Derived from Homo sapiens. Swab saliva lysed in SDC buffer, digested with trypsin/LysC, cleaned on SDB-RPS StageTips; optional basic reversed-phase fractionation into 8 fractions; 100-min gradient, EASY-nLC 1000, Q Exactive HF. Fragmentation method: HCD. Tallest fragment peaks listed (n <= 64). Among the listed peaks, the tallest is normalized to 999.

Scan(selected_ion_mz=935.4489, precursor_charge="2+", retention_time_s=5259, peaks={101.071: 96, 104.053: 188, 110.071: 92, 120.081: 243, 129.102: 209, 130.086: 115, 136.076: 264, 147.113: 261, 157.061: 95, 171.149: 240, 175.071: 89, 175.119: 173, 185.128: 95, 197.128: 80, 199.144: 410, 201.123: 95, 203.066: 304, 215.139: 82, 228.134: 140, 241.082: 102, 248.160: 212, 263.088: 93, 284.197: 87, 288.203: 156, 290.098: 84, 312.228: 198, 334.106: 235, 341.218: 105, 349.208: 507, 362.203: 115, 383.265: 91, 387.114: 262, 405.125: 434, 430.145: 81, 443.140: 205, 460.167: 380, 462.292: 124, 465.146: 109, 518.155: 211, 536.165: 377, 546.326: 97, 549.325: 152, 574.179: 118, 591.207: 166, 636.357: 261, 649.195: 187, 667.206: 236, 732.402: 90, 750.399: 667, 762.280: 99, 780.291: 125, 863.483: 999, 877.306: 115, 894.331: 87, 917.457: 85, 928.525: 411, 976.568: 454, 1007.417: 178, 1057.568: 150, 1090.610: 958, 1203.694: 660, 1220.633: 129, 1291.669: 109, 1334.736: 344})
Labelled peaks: 863.483 y8; 1090.610 y10; 750.399 y7; 1203.694 y11; 349.208 y3; 976.568 y9; 405.125 b4; 536.165 b5; 1334.736 y12; 203.066 b2; 387.114 b4-H2O; 636.357 y6; 147.113 y1; 667.206 b6; 334.106 internal SDM; 248.160 y2; 518.155 b5-H2O; 129.102 y1-H2O; 104.053 imm. M; 649.195 b6-H2O; 1007.417 b9; 549.325 y5; 228.134 internal LN; 780.291 b7; 462.292 y4; 130.086 y1-NH3; 877.306 b8-NH3; 465.146 internal SDMM; 341.218 internal LNI; 762.280 b7-H2O; 201.123 internal SI; 263.088 internal MM; 175.071 a2; 894.331 b8; 290.098 b3; 215.139 internal IT; 197.128 internal IT-H2O
First choice: SDSDMMLNIINSSITTK - 0.99
Mods: none | Molecular formula: C76H132N20O30S2 | Error: -1.5 ppm | Bonds covered: 15 of 16 | Protein match: T-complex protein 1 subunit gamma (CCT3, P49368) | Residues the ladder does not order: S1-D2